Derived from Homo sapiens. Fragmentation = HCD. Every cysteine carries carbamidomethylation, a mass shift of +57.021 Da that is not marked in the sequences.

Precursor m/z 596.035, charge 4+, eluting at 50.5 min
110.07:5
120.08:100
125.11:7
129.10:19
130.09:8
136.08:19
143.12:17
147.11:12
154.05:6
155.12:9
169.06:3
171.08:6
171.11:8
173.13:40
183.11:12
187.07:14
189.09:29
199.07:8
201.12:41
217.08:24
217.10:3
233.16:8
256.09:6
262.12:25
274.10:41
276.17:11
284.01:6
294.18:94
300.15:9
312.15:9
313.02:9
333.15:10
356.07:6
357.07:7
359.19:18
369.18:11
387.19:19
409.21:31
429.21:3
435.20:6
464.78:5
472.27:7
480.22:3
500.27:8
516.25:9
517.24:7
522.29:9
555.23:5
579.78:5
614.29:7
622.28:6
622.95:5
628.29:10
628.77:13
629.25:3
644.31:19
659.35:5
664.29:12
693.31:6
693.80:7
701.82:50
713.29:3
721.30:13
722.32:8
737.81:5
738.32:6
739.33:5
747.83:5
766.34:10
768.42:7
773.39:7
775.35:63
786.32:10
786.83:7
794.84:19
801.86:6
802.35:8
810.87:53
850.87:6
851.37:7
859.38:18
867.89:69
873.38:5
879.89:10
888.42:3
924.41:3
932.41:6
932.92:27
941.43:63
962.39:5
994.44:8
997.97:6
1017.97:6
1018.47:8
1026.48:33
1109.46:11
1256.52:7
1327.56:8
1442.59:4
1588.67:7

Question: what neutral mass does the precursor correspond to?
Subtract 1.00728 from the m/z and multiply the result by 4: 2380.111 Da.

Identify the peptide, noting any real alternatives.
LSEGLFNAFDENRDNHIDFK
ID confidence: 0.99
Competing matches: none

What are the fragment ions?
120.08 is imm F, 294.18 is y2, 867.89 is y14^2, 941.43 is y15^2, 775.35 is y12^2, 810.87 is y13^2, 701.82 is y11^2, 201.12 is b2, 274.10 is internal SEG, 173.13 is a2, 1026.48 is y17^2, 409.21 is y3, 189.09 is internal SE-28, 932.92 is y15-17^2, 262.12 is internal FN, 217.08 is internal SE, 387.19 is b4, 644.31 is y10^2, 129.10 is y1-18, 859.38 is y14-17^2, 359.19 is a4, 143.12 is internal GL-28, 187.07 is internal EG, 147.11 is y1, 183.11 is b2-18, 369.18 is b4-18, 276.17 is y2-18, 766.34 is y12-18^2, 333.15 is internal FNA, 300.15 is internal EGL, 522.29 is y4, 312.15 is b3-18, 199.07 is internal SE-18, 171.11 is internal GL, 1018.47 is y17-17^2+i, 802.35 is y13-17^2, 500.27 is b5, 130.09 is y1-17, 472.27 is a5, 517.24 is y12^3, 773.39 is y6, 693.31 is y11-17^2, 997.97 is y16^2, 1017.97 is y17-17^2, 801.86 is y13-18^2, 256.09 is internal SEG-18, 110.07 is imm H, 579.78 is y9^2, 659.35 is y5, 480.22 is internal FNAF, 888.42 is y7, 169.06 is internal EG-18

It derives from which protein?
Ubiquitin carboxyl-terminal hydrolase 32 (USP32, Q8NFA0), residues 232 to 251.

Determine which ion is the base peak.
The signal at m/z 120.08 corresponds to imm F, namely the immonium ion of phenylalanine.

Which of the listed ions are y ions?
y1, y2, y3, y4, y5, y6, y7, y9, y10, y11, y12, y13, y14, y15, y16 and y17.

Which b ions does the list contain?
b2, b4 and b5.